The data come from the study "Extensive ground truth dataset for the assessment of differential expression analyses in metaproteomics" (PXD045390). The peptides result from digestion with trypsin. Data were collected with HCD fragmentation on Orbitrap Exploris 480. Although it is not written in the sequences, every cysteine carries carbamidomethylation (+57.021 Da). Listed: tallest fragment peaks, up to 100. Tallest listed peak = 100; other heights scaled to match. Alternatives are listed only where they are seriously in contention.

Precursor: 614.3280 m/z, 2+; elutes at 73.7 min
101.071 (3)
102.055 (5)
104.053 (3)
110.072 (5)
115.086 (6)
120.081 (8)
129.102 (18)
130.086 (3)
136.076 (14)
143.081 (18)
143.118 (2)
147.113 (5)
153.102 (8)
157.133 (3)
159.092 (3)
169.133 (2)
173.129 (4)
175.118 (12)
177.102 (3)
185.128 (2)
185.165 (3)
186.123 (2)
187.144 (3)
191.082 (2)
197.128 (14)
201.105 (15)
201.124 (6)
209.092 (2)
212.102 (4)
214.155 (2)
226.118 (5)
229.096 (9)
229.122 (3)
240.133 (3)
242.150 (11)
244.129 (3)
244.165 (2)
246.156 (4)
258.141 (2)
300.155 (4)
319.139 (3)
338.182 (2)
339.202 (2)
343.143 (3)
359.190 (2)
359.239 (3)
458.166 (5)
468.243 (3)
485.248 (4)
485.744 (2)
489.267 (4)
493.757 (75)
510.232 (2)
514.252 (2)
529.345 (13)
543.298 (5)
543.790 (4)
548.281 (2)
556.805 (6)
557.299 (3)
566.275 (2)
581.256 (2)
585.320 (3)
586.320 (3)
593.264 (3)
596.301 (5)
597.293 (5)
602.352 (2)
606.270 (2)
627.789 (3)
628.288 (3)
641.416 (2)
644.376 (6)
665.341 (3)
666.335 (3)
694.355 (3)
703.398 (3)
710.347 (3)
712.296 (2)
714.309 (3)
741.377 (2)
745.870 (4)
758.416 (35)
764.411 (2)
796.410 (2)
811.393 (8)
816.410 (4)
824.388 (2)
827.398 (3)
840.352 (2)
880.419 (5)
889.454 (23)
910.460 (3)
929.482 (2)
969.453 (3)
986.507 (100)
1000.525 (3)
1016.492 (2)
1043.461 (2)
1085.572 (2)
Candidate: AAVPMNDGLIAR - firm, 99%
PTMs: none
Theoretical neutral mass: 1226.6441 Da
Error: -2.2 ppm
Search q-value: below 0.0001
Peak assignments: 986.507 = y9, 493.757 = y9²⁺, 758.416 = y7, 889.454 = y8, 143.081 = b2, 197.128 = int. VP, 529.345 = y5, 175.118 = y1, 242.150 = b3, 115.086 = a2, 644.376 = y6, 485.248 = y9-NH3²⁺, 246.156 = y2, 343.143 = int. PMN, 104.053 = imm(M), 157.133 = int. IA-CO, 359.239 = y3, 1085.572 = y10, 169.133 = int. VP-CO, 339.202 = b4, 185.128 = int. IA, 566.275 = b6-H2O, 214.155 = a3